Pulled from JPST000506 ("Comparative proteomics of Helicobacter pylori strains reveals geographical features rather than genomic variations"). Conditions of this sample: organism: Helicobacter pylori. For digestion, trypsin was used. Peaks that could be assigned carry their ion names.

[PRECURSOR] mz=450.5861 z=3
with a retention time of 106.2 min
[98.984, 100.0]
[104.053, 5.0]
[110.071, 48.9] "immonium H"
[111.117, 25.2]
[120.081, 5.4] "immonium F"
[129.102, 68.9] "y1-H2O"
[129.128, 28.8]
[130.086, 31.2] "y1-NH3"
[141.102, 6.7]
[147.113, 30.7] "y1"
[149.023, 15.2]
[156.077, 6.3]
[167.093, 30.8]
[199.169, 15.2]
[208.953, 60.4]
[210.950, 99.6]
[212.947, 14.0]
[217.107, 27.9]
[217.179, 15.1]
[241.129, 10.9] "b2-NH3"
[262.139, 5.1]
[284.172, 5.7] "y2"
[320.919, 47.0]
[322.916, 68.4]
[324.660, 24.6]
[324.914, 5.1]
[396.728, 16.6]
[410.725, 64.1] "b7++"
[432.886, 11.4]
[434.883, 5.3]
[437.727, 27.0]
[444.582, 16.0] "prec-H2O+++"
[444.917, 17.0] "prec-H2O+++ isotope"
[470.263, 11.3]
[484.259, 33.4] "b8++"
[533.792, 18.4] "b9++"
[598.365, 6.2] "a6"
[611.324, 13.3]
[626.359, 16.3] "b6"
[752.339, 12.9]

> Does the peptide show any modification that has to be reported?
Yes. On the peptide: carbamidomethylation on H7.

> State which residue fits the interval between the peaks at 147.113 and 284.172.
Observed difference: 137.059. Matching residue: histidine (H). Residue mass: 137.059.

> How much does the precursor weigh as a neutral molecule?
1348.736 Da, obtained as 3 × (m/z − 1.00728).

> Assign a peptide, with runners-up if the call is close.
TRPLSAH(+57.02)FVHK
Estimated confidence: probable

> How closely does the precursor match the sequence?
A theoretical m/z of 450.5861 puts the error at +0.1 ppm.

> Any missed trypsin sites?
Zero.